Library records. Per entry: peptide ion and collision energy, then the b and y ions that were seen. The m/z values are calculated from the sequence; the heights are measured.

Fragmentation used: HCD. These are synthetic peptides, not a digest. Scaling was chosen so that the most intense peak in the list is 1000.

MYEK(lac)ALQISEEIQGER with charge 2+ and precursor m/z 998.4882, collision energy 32
1635.793: I = 47 <b13>
1572.823: I = 12 <y13>
1507.735: I = 36 <b12>
1372.707: I = 475 <y12>
1301.670: I = 583 <y11>
1265.608: I = 57 <b10>
1188.585: I = 527 <y10>
1136.566: I = 15 <b9>
1060.527: I = 578 <y9>
1049.534: I = 131 <b8>
947.443: I = 819 <y8>
932.968: I = 84 <y15 2+>
911.432: I = 150 <b15 2+>
860.411: I = 194 <y7>
808.391: I = 259 <b6>
786.915: I = 37 <y13 2+>
754.371: I = 76 <b12 2+>
731.368: I = 205 <y6>
695.307: I = 278 <b5>
633.308: I = 104 <b10 2+>
624.270: I = 394 <b4>
525.270: I = 61 <b8 2+>
489.242: I = 402 <y4>
474.225: I = 73 <y8 2+>
424.154: I = 186 <b3>
361.183: I = 343 <y3>
304.162: I = 200 <y2>
295.111: I = 231 <b2>
175.119: I = 1000 <y1>

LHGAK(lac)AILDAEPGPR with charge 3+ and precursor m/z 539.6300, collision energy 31
1191.637: I = 34 <b11>
1062.594: I = 28 <b10>
1038.558: I = 2 <y10>
991.557: I = 50 <b9>
967.521: I = 17 <y9>
876.530: I = 65 <b8>
854.437: I = 337 <y8>
763.446: I = 403 <b7>
741.353: I = 595 <y7>
673.359: I = 22 <b13 2+>
650.362: I = 723 <b6>
626.326: I = 293 <y6>
579.325: I = 170 <b5>
555.289: I = 137 <y5>
496.282: I = 47 <b9 2+>
484.264: I = 10 <y9 2+>
438.769: I = 22 <b8 2+>
426.246: I = 1000 <y4>
382.227: I = 80 <b7 2+>
379.209: I = 50 <b4>
329.193: I = 127 <y3>
325.685: I = 178 <b6 2+>
308.172: I = 43 <b3>
290.166: I = 113 <b5 2+>
251.150: I = 115 <b2>
213.627: I = 186 <y4 2+>
175.119: I = 238 <y1>
165.100: I = 2 <y3 2+>

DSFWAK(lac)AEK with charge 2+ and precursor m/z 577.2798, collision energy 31
1007.447: I = 6 <b8>
951.493: I = 168 <y7>
804.425: I = 640 <y6>
618.346: I = 1000 <y5>
607.251: I = 18 <b5>
547.309: I = 289 <y4>
536.214: I = 30 <b4>
519.766: I = 12 <y8 2+>
476.250: I = 32 <y7 2+>
402.716: I = 113 <y6 2+>
350.135: I = 83 <b3>
347.193: I = 269 <y3>
276.155: I = 94 <y2>
203.066: I = 261 <b2>
147.113: I = 185 <y1>

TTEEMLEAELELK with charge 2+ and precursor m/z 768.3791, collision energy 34
1333.656: I = 387 <y11>
1204.613: I = 498 <y10>
944.530: I = 1000 <y8>
831.446: I = 920 <y7>
702.403: I = 650 <y6>
631.366: I = 283 <y5>
502.324: I = 537 <y4>
461.188: I = 350 <b4>
389.239: I = 349 <y3>
260.197: I = 766 <y2>
203.103: I = 781 <b2>
147.113: I = 912 <y1>

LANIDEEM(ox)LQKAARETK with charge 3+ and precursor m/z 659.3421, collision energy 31
1173.546: I = 27 <b10>
1045.487: I = 6 <b9>
932.403: I = 30 <b8>
896.449: I = 2 <y15 2+>
864.933: I = 2 <b15 2+>
785.368: I = 20 <b7>
686.842: I = 5 <b12 2+>
656.325: I = 22 <b6>
651.324: I = 21 <b11 2+>
604.341: I = 14 <y5>
527.282: I = 29 <b5>
412.255: I = 123 <b4>
402.240: I = 5 <y7 2+>
299.171: I = 1000 <b3>
248.160: I = 4 <y2>
185.128: I = 809 <b2>
147.113: I = 306 <y1>

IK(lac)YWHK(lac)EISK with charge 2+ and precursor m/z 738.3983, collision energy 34
1162.589: I = 1000 <y8>
1129.568: I = 308 <b7>
1000.525: I = 458 <b6>
999.526: I = 519 <y7>
813.446: I = 562 <y6>
681.856: I = 295 <y9 2+>
676.388: I = 351 <y5>
477.271: I = 327 <b3>
347.229: I = 171 <y3>
314.207: I = 902 <b2>
234.145: I = 494 <y2>
147.113: I = 473 <y1>

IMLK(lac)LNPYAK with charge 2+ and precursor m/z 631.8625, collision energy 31
1149.634: I = 162 <y9>
1018.593: I = 897 <y8>
905.509: I = 695 <y7>
785.459: I = 16 <b6>
705.393: I = 1000 <y6>
671.416: I = 21 <b5>
592.309: I = 412 <y5>
558.332: I = 98 <b4>
523.291: I = 8 <b8 2+>
509.800: I = 249 <y8 2+>
478.266: I = 900 <y4>
453.258: I = 134 <y7 2+>
441.760: I = 5 <b7 2+>
381.213: I = 130 <y3>
336.212: I = 6 <b5 2+>
245.132: I = 952 <b2>
218.150: I = 382 <y2>
147.113: I = 343 <y1>